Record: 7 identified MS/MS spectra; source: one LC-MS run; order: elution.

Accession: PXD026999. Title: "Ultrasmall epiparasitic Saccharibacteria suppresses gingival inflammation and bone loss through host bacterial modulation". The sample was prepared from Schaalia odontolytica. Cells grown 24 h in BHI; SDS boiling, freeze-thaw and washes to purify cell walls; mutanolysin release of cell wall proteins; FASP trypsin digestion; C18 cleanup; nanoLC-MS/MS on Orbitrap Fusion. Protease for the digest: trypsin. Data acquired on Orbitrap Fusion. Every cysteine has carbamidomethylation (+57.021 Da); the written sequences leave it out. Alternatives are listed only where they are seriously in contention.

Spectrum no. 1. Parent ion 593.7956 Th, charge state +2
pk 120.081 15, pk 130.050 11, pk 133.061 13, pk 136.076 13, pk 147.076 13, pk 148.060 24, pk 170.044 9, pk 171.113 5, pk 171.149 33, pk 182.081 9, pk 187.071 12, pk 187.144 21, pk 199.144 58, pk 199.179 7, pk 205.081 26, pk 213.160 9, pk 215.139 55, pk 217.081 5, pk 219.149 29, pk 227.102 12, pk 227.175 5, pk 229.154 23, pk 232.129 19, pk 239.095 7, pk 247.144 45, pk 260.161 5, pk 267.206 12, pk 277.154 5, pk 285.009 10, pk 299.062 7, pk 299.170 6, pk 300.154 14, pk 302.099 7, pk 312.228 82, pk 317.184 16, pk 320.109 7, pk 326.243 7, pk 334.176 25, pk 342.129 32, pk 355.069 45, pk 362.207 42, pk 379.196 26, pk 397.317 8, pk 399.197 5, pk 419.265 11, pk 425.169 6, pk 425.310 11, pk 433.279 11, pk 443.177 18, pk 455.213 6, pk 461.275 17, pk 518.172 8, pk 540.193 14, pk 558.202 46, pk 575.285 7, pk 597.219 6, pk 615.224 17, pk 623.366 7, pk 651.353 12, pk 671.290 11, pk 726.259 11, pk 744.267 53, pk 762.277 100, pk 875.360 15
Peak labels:
* 130.050 = y1-H2O
* 148.060 = y1
* 171.149 = a2
* 187.071 = y2-H2O
* 199.144 = b2
* 205.081 = y2
* 302.099 = y3-H2O
* 312.228 = b3
* 320.109 = y3
* 326.243 = internal VIL
* 342.129 = internal PED
* 397.317 = a4
* 425.310 = b4
* 443.177 = internal PEDT
* 455.213 = internal LPED
* 518.172 = y5-H2O
* 558.202 = internal PEDTD
* 615.224 = internal PEDTDG
* 744.267 = y7-H2O
* 762.277 = y7
* 875.360 = y8
Plausible peptides:
#1 VVILPEDTDGE (prob. 90%)

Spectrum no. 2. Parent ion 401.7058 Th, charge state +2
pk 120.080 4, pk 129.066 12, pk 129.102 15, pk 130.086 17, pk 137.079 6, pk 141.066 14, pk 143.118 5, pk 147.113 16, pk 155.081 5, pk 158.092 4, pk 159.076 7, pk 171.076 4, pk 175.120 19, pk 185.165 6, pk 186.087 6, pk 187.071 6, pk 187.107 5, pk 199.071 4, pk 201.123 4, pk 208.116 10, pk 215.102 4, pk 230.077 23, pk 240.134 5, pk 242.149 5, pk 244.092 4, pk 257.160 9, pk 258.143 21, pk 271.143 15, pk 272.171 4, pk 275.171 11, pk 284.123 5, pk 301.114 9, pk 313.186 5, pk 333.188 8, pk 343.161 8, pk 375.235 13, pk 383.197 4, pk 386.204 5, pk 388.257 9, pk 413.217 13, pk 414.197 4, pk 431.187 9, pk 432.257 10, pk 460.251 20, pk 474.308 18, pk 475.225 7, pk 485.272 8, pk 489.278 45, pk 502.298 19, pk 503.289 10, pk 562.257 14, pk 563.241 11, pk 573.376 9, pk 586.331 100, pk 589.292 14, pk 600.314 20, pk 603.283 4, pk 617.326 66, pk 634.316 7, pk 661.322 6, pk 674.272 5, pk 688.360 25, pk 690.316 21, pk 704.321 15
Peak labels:
* 129.102 = y1-H2O
* 130.086 = y1-NH3
* 147.113 = y1
* 158.092 = a3
* 186.087 = b3
* 244.092 = internal GAD
* 257.160 = y2-H2O
* 258.143 = y2-NH3
* 275.171 = y2
* 301.114 = b4
* 343.161 = internal DNL
* 388.257 = y3
* 414.197 = internal ADNL
* 485.272 = y4-NH3
* 502.298 = y4
* 617.326 = y5
* 688.360 = y6
Plausible peptides:
#1 GGADNLQK (prob. 98%)

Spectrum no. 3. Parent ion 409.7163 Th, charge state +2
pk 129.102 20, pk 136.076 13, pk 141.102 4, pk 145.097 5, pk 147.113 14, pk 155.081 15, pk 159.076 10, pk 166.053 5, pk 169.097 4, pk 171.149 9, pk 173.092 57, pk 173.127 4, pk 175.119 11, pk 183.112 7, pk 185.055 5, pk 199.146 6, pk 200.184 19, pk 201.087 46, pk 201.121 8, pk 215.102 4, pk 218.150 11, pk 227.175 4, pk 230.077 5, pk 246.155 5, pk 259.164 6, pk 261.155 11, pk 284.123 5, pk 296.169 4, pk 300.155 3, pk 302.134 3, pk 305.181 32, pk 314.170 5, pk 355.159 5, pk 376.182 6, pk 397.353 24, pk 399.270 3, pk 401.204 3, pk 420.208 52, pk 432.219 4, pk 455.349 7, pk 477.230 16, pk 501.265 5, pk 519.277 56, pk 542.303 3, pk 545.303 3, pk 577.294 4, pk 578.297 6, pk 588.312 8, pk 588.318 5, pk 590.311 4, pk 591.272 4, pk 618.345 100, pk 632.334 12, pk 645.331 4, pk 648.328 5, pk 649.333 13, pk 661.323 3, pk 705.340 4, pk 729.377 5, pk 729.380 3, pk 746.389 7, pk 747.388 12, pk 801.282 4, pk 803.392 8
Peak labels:
* 129.102 = y1-H2O
* 147.113 = y1
* 159.076 = internal SA
* 171.149 = internal VV-CO
* 173.092 = a2
* 199.146 = internal VV
* 201.087 = b2
* 201.121 = y2-NH3
* 215.102 = internal VD
* 218.150 = y2
* 284.123 = internal VDS-H2O
* 300.155 = b3
* 302.134 = internal VDS
* 305.181 = y3
* 314.170 = internal VVD
* 401.204 = precursor-NH3++
* 420.208 = y4
* 501.265 = y5-H2O
* 519.277 = y5
* 618.345 = y6
* 729.377 = y7-H2O
* 747.388 = y7
Plausible peptides:
#1 AEVVDSAK (prob. 99%)

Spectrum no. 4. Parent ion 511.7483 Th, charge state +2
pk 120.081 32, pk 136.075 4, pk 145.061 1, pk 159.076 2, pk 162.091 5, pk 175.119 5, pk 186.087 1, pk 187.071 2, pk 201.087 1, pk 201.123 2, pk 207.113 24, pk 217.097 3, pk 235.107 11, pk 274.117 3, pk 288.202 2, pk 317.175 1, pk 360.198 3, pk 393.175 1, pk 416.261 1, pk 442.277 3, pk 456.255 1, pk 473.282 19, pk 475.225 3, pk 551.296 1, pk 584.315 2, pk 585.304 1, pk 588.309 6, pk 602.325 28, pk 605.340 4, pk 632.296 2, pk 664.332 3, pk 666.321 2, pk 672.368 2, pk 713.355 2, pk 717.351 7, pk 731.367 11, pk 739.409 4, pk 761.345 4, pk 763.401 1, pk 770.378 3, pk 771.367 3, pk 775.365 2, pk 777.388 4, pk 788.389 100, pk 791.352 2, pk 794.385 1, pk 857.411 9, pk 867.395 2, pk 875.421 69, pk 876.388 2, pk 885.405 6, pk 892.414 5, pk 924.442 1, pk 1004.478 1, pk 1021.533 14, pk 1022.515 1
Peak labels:
* 136.075 = imm(Y)
* 175.119 = y1
* 207.113 = a2
* 217.097 = b2-H2O
* 235.107 = b2
* 360.198 = y3
* 475.225 = y4
* 588.309 = y5
* 717.351 = y6
* 770.378 = y7-H2O
* 771.367 = y7-NH3
* 788.389 = y7
Plausible peptides:
#1 AYAEIDGQR (prob. 95%)

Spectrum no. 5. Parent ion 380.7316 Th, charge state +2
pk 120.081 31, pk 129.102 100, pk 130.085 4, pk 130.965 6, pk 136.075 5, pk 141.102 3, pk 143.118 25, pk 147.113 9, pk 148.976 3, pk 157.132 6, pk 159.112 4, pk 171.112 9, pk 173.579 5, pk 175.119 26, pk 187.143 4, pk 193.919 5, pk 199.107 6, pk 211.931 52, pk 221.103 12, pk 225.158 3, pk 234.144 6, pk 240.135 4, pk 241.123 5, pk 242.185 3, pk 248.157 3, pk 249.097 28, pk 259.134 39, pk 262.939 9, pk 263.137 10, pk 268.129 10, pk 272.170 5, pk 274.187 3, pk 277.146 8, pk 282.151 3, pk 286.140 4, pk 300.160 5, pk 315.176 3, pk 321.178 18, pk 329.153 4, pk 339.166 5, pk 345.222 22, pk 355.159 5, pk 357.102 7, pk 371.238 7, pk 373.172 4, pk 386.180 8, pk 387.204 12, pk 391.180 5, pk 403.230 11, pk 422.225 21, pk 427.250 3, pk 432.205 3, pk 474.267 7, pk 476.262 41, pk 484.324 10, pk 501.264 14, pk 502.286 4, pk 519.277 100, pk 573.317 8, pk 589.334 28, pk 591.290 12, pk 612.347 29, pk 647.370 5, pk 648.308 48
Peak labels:
* 129.102 = y1-H2O
* 130.085 = y1-NH3
* 147.113 = y1
* 225.158 = b2-NH3
* 234.144 = y2
* 242.185 = b2
* 268.129 = internal PTS-H2O
* 286.140 = internal PTS
* 321.178 = y3
* 373.172 = internal PTSS
* 422.225 = y4
* 501.264 = y5-H2O
* 519.277 = y5
* 647.370 = y6
Plausible peptides:
#1 LKPTSSK (prob. 95%)

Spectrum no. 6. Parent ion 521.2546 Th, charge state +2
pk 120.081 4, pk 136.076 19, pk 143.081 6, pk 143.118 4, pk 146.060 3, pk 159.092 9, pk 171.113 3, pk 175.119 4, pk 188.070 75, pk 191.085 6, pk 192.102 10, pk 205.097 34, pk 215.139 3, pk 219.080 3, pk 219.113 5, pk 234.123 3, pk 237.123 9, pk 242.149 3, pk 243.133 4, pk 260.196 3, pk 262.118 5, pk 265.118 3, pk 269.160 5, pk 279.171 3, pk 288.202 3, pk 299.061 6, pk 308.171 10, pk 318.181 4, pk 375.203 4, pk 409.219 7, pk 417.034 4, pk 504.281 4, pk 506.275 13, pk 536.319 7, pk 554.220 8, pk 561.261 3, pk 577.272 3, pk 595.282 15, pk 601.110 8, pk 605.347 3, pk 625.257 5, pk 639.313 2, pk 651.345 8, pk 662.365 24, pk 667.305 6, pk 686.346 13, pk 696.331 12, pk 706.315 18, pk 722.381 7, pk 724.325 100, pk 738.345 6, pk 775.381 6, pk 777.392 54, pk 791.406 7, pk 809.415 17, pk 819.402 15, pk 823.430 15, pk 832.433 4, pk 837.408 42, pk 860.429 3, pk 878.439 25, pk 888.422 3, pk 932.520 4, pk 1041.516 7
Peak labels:
* 136.076 = imm(Y)
* 175.119 = y1
* 237.123 = a2
* 265.118 = b2
* 288.202 = y2
* 506.275 = y4
* 605.347 = y5
* 662.365 = y6
* 777.392 = y7
* 860.429 = y8-H2O
* 878.439 = y8
Plausible peptides:
#1 YTDGVSMIR (prob. 99%)

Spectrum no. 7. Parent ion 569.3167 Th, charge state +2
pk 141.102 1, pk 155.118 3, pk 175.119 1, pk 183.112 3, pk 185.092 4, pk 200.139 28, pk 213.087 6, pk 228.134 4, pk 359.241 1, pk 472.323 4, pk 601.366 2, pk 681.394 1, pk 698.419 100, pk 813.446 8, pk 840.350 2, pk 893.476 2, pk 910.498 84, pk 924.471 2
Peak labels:
* 175.119 = y1
* 185.092 = internal PD-CO
* 200.139 = a2
* 213.087 = internal PD
* 228.134 = b2
* 359.241 = y3
* 472.323 = y4
* 601.366 = y5
* 681.394 = y6-NH3
* 698.419 = y6
* 813.446 = y7
* 893.476 = y8-NH3
* 910.498 = y8
Plausible peptides:
#1 NIPDPELALR (prob. 99%)